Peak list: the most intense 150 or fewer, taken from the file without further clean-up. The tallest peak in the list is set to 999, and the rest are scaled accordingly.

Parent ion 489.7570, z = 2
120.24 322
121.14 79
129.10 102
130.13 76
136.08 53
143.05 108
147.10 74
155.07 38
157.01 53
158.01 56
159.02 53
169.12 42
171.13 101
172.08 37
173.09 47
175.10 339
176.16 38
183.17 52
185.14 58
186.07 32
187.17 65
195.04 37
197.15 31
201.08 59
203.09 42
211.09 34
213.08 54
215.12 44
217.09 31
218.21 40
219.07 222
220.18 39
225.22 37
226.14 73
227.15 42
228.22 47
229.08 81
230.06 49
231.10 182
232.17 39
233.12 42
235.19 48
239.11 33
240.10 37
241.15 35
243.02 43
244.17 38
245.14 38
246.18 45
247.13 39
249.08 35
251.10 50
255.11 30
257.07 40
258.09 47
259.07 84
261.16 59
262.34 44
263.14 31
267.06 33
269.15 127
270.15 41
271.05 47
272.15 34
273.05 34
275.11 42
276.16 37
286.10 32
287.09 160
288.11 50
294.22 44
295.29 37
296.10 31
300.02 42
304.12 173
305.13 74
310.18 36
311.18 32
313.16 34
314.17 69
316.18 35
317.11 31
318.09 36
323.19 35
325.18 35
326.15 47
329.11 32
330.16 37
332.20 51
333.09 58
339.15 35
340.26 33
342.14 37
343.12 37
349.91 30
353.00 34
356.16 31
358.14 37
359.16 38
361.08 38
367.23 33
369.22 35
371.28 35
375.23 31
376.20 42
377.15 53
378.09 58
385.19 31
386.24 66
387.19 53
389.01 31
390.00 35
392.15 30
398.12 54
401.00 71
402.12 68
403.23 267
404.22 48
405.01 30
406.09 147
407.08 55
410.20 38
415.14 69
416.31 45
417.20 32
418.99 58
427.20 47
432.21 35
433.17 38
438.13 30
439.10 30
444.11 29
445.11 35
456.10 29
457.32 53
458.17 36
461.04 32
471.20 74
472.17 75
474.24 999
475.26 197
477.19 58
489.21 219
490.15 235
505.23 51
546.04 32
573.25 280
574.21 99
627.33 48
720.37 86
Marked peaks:
- 175.10: y1+
- 304.12: y2+
- 403.23: y3+
- 474.24: y4+
- 573.25: y5+
- 720.37: y6+
- 259.07: b2+
- 406.09: b3+
- 505.23: b4+
- 231.10: a2+
- 287.09: y2-NH3+ or y5++
- 120.24: imm F
- 404.22: y3+ iso1
- 407.08: b3+ iso1
- 475.26: y4+ iso1
- 574.21: y5+ iso1
Candidate: (-17.03)-QFFVAVER (0.99)
Modified residues: ammonia loss on the N-terminus; Molecular formula: C47H67N11O12; Explained intensity: 34%; Organism: Mus musculus; Measured neutral mass: 977.499 Da

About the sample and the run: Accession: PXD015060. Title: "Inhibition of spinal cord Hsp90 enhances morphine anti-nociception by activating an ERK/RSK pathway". Origin (species): Mus musculus. Recorded for this sample: material: spinal cord lysate; extract: SDS-PAGE gel slice, in-gel trypsin digest. Measurements were performed with Orbitrap Fusion Lumos as the instrument. The fragment scans are low resolution (about ±0.5 m/z).